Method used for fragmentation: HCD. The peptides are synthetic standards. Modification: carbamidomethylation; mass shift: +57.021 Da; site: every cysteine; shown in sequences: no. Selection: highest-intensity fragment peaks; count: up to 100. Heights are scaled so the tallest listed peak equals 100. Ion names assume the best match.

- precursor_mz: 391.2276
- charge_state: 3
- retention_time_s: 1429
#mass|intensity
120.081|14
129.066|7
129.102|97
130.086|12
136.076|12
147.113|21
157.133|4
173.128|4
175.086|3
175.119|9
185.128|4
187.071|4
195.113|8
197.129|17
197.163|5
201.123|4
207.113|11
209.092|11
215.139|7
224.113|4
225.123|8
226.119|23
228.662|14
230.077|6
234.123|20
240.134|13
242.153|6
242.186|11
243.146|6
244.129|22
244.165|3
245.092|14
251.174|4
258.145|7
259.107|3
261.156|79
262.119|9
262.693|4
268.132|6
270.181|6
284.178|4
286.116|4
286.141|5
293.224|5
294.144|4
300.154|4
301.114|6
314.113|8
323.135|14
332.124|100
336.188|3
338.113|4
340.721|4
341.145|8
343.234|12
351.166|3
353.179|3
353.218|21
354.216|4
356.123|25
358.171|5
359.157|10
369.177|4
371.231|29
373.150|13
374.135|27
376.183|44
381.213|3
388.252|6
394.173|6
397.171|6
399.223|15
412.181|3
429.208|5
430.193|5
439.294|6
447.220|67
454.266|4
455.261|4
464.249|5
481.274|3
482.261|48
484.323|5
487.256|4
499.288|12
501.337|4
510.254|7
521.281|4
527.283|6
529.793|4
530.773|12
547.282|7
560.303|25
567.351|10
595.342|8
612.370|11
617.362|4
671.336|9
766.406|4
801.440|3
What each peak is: 147.113: y1 +K, 261.156: y2 +N, 376.183: y3 +D, 447.220: y4 +A, 224.113: y4^2+, 560.303: y5 +L, 801.440: y7 +LQ, 529.793: y9^2+ +KE, 242.186: b2 +IK, 371.231: b3 +E, 612.370: b5 +LQ, 129.102: y1-H2O, 130.086: y1-NH3, 243.146: y2-H2O, 244.129: y2-NH3, 358.171: y3-H2O, 359.157: y3-NH3, 429.208: y4-H2O, 430.193: y4-NH3, 671.336: y6-NH3, 521.281: y9-NH3^2+, 353.218: b3-H2O, 595.342: b5-NH3, 343.234: a3, 300.154: int. LAD, 301.114: int. ADN, 499.288: int. KELQ
Candidate: IKELQLADNK
Estimated confidence: very strong
Calculated monoisotopic mass: 1170.6608 Da
Precursor mass error: +0.1 ppm
Bonds covered: 8 of 9
Order not shown by the fragments: L4-Q5